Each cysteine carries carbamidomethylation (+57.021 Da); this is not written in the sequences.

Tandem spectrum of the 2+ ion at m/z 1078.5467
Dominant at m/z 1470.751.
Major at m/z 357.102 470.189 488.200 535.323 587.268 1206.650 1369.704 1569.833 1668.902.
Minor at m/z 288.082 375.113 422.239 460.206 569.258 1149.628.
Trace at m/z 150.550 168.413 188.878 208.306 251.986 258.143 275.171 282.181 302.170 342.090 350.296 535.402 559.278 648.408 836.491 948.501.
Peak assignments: y2 275.171, y3 422.239, y4 535.323, y5 648.408, y7 836.491, y10 1149.628, y11 1206.650, y12 1369.704, y13 1470.751, y14 1569.833, y15 1668.902, b3 288.082, b4 375.113, b5 488.200, b6 587.268, y2-17 258.143, b4-18 357.102, b5-18 470.189, b6-18 569.258, a5 460.206, int. STI 302.170
Call: DGDSIVVTYGGQQSTILFQK
Estimated confidence: 0.99
Close rivals: nothing close
Formula: C95H150N24O33
Intensity explained: 92%
Source protein: Uncharacterized protein (NVIE_016740, A0A060HS03)

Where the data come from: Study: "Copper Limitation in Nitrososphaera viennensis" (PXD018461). The sample under study is from Nitrososphaera viennensis EN76. Sample conditions: strain: EN76; material: cells; treatment: copper limitation (TETA chelator); time: 13 days; extract: TRIzol protein extract. Protein cleavage by trypsin. The data come from Q Exactive Plus. Fragments with a clear isotope pattern were recalculated as singly charged ions.